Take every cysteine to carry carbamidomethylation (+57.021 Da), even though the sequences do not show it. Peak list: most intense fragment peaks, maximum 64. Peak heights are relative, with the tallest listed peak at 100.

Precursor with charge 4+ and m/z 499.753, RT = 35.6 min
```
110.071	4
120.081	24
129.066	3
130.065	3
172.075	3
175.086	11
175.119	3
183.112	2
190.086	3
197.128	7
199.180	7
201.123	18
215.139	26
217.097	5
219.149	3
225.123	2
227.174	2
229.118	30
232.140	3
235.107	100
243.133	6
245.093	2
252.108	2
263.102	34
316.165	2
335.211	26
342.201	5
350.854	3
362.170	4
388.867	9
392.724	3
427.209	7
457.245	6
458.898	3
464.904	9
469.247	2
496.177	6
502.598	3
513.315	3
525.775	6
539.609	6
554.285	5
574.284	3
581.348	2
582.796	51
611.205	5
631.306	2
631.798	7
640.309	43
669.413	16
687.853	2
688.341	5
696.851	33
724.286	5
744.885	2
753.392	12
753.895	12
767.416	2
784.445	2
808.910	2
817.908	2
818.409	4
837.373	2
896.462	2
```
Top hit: DFVEILDGGHEDAPLRGR
Probability: 99%
Theoretical neutral mass: 1994.9810 Da
Share of listed intensity explained: 88%
Protein: Cubilin (CUBN, O60494)
Organism: Homo sapiens
Measured neutral mass: 1994.983 Da
Order not fixed by the main ion series: D1-F2, A13-R16
Annotated peaks: imm H = 110.071 | imm F = 120.081 | y1 = 175.119 | IL-CO internal = 199.180 | VE-CO internal = 201.123 | EI-CO internal = 215.139 | EI-H2O internal = 225.123 | IL internal = 227.174 | VE internal = 229.118 | y2 = 232.140 | a2 = 235.107 | EI internal = 243.133 | b2-H2O = 245.093 | GGH internal = 252.108 | b2 = 263.102 | y6^2+ = 335.211 | VEI internal = 342.201 | y9^3+ = 350.854 | b3 = 362.170 | y11^3+ = 388.867 | y7^2+ = 392.724 | y12^3+ = 427.209 | y8^2+ = 457.245 | y13^3+ = 464.904 | y14^3+ = 502.598 | y9^2+ = 525.775 | y10^2+ = 554.285 | y11-NH3^2+ = 574.284 | y5-NH3 = 581.348 | y11^2+ = 582.796 | y12-H2O^2+ = 631.306 | y12-NH3^2+ = 631.798 | y12^2+ = 640.309 | y6 = 669.413 | y13-NH3^2+ = 688.341 | y13^2+ = 696.851 | y14-NH3^2+ = 744.885 | y14^2+ = 753.392 | y14^2+ 13C = 753.895 | y7-NH3 = 767.416 | y7 = 784.445 | y15-H2O^2+ = 808.910 | y15^2+ = 817.908 | y15^2+ 13C = 818.409 | y8-NH3 = 896.462

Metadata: Origin (species): Homo sapiens. Recorded for this sample: material: urine; clinical group: healthy; extract: protein fraction (ultrafiltration retentate, digested); fraction: fraction 6; method: LC-MS/MS, Q Exactive. Fragmentation mode: HCD.